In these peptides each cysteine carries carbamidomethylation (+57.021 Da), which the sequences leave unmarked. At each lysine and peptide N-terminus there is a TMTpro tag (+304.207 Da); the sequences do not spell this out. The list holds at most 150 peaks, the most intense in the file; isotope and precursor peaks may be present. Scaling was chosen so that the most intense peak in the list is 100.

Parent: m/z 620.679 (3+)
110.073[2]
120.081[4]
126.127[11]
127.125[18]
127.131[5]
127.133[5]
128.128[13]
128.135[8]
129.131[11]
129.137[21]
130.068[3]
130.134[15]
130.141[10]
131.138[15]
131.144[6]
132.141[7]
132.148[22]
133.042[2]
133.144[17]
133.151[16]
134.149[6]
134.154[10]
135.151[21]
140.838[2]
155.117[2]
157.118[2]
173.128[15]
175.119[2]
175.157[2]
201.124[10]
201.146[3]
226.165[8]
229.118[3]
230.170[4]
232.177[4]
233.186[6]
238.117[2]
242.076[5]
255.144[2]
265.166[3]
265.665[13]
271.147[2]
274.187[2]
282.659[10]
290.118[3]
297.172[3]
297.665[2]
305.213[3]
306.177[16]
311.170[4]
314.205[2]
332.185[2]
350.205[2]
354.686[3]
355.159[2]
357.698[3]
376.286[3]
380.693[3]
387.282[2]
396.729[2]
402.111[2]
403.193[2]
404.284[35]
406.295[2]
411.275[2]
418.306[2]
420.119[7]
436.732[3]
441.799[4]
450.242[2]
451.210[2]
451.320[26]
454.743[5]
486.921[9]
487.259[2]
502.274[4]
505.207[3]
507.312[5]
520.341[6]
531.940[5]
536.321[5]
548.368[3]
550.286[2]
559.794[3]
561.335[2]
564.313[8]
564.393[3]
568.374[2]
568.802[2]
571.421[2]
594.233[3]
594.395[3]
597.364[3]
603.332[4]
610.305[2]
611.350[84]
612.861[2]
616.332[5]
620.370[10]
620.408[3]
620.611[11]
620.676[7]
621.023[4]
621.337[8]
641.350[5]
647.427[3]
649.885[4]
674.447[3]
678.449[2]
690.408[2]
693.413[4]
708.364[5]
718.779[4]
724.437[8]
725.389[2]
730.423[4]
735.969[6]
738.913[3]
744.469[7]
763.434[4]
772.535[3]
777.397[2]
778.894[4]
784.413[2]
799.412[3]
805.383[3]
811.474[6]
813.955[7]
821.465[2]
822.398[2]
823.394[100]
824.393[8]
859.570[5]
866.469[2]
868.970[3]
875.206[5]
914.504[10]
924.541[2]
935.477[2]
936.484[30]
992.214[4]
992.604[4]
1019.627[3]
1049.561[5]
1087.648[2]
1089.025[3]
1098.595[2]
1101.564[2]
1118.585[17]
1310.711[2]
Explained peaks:
y1 +K 451.320
y1^2+ 226.165
y2 +C 611.350
y2^2+ 306.177
y3 +I 724.437
y4 +S 811.474
y5 +L 924.541
b1 +V 404.284
b2 +C 564.313
b4 +GS 708.364
b5 +N[+0.9840] 823.394
b6 +L 936.484
b7 +L 1049.561
y2-NH3^2+ 297.665
y6-H2O 1019.627
b3-H2O 603.332
b5-H2O 805.383
b8-H2O 1118.585
a1 376.286
a2 536.321
p^3+ 620.676
int(LS-CO) 173.128
int(LS) 201.124
int(N[+0.9840]L) 229.118
int(LLS) 314.205
int(CGSN[+0.9840]) 420.119
immonium C(cam) 133.042
tag ion 305.213
reporter 126.127
reporter 127.125
reporter 127.131
reporter 127.133
reporter 128.128
reporter 128.135
reporter 129.131
reporter 129.137
reporter 130.134
reporter 130.141
reporter 131.138
reporter 131.144
reporter 132.141
reporter 132.148
reporter 133.144
reporter 133.151
reporter 134.149
reporter 134.154
reporter 135.151
b5 13C 824.393
Rank 1: VCGSN[+0.9840]LLSICK
Probability: 0.99
Modified residues: deamidation on N5 | Molecular formula: C67[13C]14H140N16[15N]4O24S2 | Monoisotopic mass: 1859.0142 Da | Bonds covered: 9 of 10 | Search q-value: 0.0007 | Taxon: Homo sapiens

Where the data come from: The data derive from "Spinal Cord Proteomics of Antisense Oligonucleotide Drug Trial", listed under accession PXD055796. The sample derives from Homo sapiens. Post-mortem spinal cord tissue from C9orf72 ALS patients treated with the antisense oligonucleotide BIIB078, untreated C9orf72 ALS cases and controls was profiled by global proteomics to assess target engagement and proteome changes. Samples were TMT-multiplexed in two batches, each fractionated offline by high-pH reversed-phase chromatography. The sample: run type: fraction series; material: spinal cord tissue; extract: high-pH reversed-phase peptide fraction; fraction: 24. Protein cleavage by trypsin. MS/MS on Orbitrap Astral, fragmentation by HCD.